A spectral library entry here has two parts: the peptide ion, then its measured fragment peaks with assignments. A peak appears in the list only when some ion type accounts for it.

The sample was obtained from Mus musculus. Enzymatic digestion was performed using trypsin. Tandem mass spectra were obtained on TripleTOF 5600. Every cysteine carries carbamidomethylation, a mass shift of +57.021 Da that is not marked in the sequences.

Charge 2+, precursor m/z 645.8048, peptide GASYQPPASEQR
129.07 1 b2
136.08 4 Imm-Y
216.10 3 b3
303.18 7 y2
344.18 3 y6^2
361.15 6 b4-H2O
379.16 7 b4
479.23 3 a5
489.21 5 b5-H2O
507.22 14 b5
590.29 3 y5
604.27 3 b6
610.28 1 PPASEQ internal
766.40 4 y7-H2O
767.38 5 y7-NH3
784.39 100 y7
894.45 3 y8-H2O
895.41 7 y8-NH3
912.45 11 y8
1162.55 3 y10
1290.61 37 p
Conf.: confident

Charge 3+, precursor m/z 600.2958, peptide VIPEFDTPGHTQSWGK
120.08 5 Imm-F
147.11 6 y1
159.09 6 Imm-W
185.17 20 a2
199.11 9 TP internal
213.16 12 b2
390.22 7 y3
422.21 6 y7^2
477.24 6 y4
680.82 11 y12^2
706.35 14 y6
736.32 6 y13-H2O^2
843.41 6 y7
900.44 6 y8
997.48 29 y9
1098.54 13 y10
1360.61 4 y12
1586.73 100 y14
Conf.: confident

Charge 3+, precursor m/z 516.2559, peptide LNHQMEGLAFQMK
110.07 41 Imm-H
120.08 67 Imm-F
242.15 16 GLA internal
278.15 58 y2
347.18 27 b3-H2O
365.19 34 b3
380.17 25 NHQ internal
389.19 63 y3-NH3
406.21 14 y3
476.22 36 b4-NH3
493.26 48 b4
553.28 82 y4
624.32 19 y5
737.40 28 y6
753.33 32 b6
793.33 19 b7-NH3
794.42 91 y7
810.36 100 b7
895.45 46 a8
923.44 33 b8
923.46 14 y8
Conf.: confident

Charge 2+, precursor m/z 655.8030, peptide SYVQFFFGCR
120.08 4 Imm-F
175.12 4 y1
223.11 45 a2
228.13 10 VQ internal
251.10 37 b2
318.12 5 y2-NH3
335.15 4 y2
350.17 18 b3
375.15 5 y3-NH3
375.20 5 VQF internal
392.17 20 y3
478.22 7 b4
522.21 4 y4-NH3
539.24 24 y4
607.29 5 b5-H2O
625.29 9 b5
669.28 5 y5-NH3
686.31 47 y5
772.36 3 b6
833.38 75 y6
944.41 10 y7-NH3
961.44 43 y7
1060.50 17 y8
1310.60 100 p
Conf.: confident

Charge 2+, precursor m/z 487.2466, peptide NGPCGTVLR
144.07 5 a2
158.09 5 y1-NH3
172.07 6 b2
252.09 12 b3-NH3
269.12 19 b3
271.17 17 y2-NH3
288.20 14 y2
370.24 6 y3-NH3
387.27 13 y3
401.71 58 y7^2
412.14 6 b4-NH3
421.22 4 y8-H2O^2
469.15 5 b5-NH3
527.33 7 y5-H2O
545.34 89 y5
687.37 6 y6-H2O
688.34 10 y6-NH3
705.37 58 y6
802.44 29 y7
859.45 9 y8
973.48 100 p
Conf.: confident